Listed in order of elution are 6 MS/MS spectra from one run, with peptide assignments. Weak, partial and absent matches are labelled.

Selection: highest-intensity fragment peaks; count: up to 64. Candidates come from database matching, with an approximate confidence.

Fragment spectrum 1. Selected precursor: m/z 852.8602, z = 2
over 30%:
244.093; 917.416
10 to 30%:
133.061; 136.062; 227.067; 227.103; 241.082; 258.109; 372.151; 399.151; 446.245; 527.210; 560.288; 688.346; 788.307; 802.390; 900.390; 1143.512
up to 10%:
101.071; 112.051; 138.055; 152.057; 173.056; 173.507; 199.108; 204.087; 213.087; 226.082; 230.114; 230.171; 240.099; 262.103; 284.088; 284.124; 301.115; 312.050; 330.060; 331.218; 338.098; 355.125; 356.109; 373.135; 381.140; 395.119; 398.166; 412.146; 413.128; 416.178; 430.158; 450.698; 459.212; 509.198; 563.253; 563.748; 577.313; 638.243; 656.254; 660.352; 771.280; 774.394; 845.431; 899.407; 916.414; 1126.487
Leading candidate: [+229.1629]-TDNQNDPEGDQEN
Confidence: very strong, 99%
Runners-up: none
Species: Homo sapiens; Stretches of unproven order: P7-E8, G9-Q11
Fragment matches: 133.061 y1, 262.103 y2, 788.307 y7, 331.218 b1, 446.245 b2, 560.288 b3, 688.346 b4, 802.390 b5, 917.416 b6, 1143.512 b8, 244.093 y2-H2O, 372.151 y3-H2O, 373.135 y3-NH3, 771.280 y7-NH3, 899.407 b6-H2O, 900.390 b6-NH3, 1126.487 b8-NH3, 660.352 a4, 774.394 a5, 173.056 internal GD, 199.108 internal PE-CO, 213.087 internal DP, 227.103 internal PE, 230.114 internal QE-CO, 240.099 internal QE-H2O, 258.109 internal QE, 284.124 internal PEG, 301.115 internal GDQ, 399.151 internal DPEG, 430.158 internal EGDQ, 527.210 internal PEGDQ, 656.254 internal PEGDQE, 101.071 immonium Q, 230.171 intact tag

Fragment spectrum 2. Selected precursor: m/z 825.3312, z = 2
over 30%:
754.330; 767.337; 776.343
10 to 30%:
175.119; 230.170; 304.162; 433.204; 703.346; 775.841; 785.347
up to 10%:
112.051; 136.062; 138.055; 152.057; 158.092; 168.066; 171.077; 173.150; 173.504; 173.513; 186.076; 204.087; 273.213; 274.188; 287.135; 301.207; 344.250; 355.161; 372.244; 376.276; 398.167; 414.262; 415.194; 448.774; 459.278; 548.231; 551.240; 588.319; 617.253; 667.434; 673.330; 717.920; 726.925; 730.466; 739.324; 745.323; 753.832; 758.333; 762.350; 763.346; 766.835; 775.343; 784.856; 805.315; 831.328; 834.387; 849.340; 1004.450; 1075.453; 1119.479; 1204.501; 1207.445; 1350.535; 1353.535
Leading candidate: [+229.1629]-AASEDMTS[+79.9663]DEER
Confidence: strong, 90%
Runners-up: [+229.1629]-AASEDMT[+79.9663]SDEER (very weak, 10%)
Species: Homo sapiens; Stretches of unproven order: T7-S8
Fragment matches under the best match: 175.119 y1, 304.162 y2, 433.204 y3, 548.231 y4, 301.207 b1, 372.244 b2, 459.278 b3, 588.319 b4, 703.346 b5, 834.387 b6, 158.092 y1-NH3, 287.135 y2-NH3, 415.194 y3-H2O, 617.253 y5-H3PO4, 849.340 y7-H3PO4, 1004.450 b8-H3PO4, 1119.479 b9-H3PO4, 273.213 a1, 344.250 a2, 776.343 precursor-H3PO4(2+), 230.170 intact tag

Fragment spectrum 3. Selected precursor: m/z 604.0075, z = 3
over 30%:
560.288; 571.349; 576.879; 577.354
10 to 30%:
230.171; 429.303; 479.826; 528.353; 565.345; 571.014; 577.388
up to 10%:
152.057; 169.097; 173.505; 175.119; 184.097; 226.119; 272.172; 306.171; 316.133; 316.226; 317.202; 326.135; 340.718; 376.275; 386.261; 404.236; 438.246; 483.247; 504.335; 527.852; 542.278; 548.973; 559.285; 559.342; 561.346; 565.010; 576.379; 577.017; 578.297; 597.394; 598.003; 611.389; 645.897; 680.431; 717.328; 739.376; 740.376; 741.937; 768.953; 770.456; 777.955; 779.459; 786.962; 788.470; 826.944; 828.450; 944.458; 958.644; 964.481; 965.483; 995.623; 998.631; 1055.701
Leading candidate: [+229.1629]-SSSS[+79.9663]PPPK[+229.1629]QK[+229.1629]
Confidence: strong, 95%
Runners-up: none
Species: Homo sapiens; Stretches of unproven order: S3-S4, P7-K8
Fragment matches: 376.275 y1, 504.335 y2, 958.644 y4, 479.826 y4(2+), 1055.701 y5, 528.353 y5(2+), 576.879 y6(2+), 317.202 b1, 404.236 b2, 611.389 y7-H3PO4(2+), 560.288 b4-H3PO4, 571.349 precursor-H3PO4(3+), 598.003 precursor-H2O(3+), 680.431 internal PPK[+229.1629]Q, 230.171 intact tag

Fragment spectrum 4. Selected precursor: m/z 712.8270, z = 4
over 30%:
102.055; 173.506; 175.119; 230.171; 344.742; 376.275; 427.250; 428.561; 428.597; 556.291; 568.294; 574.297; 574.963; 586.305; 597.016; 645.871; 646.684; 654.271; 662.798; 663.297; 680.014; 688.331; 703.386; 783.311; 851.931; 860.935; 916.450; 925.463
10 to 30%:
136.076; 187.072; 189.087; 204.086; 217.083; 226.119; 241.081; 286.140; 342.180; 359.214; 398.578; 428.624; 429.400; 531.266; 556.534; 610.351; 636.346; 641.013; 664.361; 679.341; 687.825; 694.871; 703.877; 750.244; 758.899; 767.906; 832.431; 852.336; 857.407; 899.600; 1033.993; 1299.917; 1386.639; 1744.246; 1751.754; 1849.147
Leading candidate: [+229.1629]-S[+79.9663]QEESEEGEEDATSEVDK[+229.1629]RR
Confidence: very strong, 99%
Runners-up: none
Species: Homo sapiens; Stretches of unproven order: S1-E3, S5-E6, T13-D17, K18-R19
Fragment matches: 175.119 y1, 344.742 y3(2+), 610.351 y8(2+), 645.871 y9(2+), 703.386 y10(2+), 767.906 y11(2+), 832.431 y12(2+), 860.935 y13(2+), 574.297 y13(3+), 925.463 y14(2+), 654.271 b3, 783.311 b4, 694.871 y10-NH3(2+), 758.899 y11-H2O(2+), 851.931 y13-H2O(2+), 916.450 y14-H2O(2+), 427.250 b2-H3PO4, 556.291 b3-H3PO4, 852.336 b5-H2O, 688.331 precursor-H3PO4(4+), 102.055 immonium E, 230.171 intact tag

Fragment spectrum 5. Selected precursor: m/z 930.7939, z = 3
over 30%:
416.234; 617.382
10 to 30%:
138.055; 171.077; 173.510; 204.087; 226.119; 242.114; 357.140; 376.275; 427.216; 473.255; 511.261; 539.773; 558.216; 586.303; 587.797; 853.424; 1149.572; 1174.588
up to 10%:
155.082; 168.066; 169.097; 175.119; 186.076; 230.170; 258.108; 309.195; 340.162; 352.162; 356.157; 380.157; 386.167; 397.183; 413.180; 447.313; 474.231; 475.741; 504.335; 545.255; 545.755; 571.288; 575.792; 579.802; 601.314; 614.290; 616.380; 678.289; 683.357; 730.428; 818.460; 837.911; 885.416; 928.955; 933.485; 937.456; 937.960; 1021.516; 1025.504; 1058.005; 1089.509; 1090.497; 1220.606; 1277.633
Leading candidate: [+229.1629]-M[+15.9949]MLLSEAGAAEK[+229.1629]TS[+79.9663]GGGDGARAR
Confidence: weak, 40%
Runners-up: [+229.1629]-M[+15.9949]MLLSEAGAAEK[+229.1629]T[+79.9663]SGGGDGARAR (very weak, 15%); [+229.1629]-MM[+15.9949]LLSEAGAAEK[+229.1629]T[+79.9663]SGGGDGARAR (very weak, 5%)
Fragment matches under the best match: 175.119 y1, 885.416 y16(2+), 1021.516 b7, 1149.572 b9, 1220.606 b10

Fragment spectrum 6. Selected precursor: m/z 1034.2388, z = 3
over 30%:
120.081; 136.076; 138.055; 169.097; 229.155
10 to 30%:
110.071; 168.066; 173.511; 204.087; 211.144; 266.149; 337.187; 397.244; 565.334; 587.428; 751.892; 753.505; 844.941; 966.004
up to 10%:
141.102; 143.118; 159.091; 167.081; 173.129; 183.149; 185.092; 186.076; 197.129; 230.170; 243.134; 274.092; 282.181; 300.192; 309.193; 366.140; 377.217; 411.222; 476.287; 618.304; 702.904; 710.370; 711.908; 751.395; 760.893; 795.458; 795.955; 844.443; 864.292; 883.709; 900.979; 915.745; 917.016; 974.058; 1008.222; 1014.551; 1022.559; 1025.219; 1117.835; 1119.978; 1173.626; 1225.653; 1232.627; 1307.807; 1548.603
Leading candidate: [+229.1629]-K[+229.1629]PSPAQAAET[+79.9663]PALELPLPSVPAPAPL
Confidence: strong, 85%
Runners-up: [+229.1629]-K[+229.1629]PS[+79.9663]PAQAAETPALELPLPSVPAPAPL (very weak, 5%)
Species: Homo sapiens; Stretches of unproven order: P2-A12, E14-V20, P21-A22, P25-L26
Fragment matches under the best match: 229.155 y2, 300.192 y3, 397.244 y4, 565.334 y6, 587.428 b1, 844.443 b12(2+), 900.979 b13(2+), 211.144 y2-H2O, 282.181 y3-H2O, 753.505 b3-H2O, 751.395 b10-H2O(2+), 751.892 b10-NH3(2+), 795.458 b12-H3PO4(2+), 266.149 internal PAP, 337.187 internal PAPA, 411.222 internal PALE, 230.170 intact tag, 795.955 b12-H3PO4(2+)+i, 844.941 b12(2+)+i

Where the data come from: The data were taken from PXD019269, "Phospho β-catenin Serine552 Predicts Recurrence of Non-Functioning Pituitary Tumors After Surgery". The sample was sourced from Homo sapiens. Phosphoproteomic comparison of non-functioning pituitary neuroendocrine tumours grouped as non-invasive/non-recurrent, invasive and recurrent, aiming to find phosphorylation markers of recurrence after surgery. Tumour lysates were pooled per subgroup, TMT 4-plex labelled, combined, fractionated into 12 fractions and each fraction run in duplicate. The protease here was trypsin. Instrument used: LTQ Orbitrap. Fragmentation used: HCD.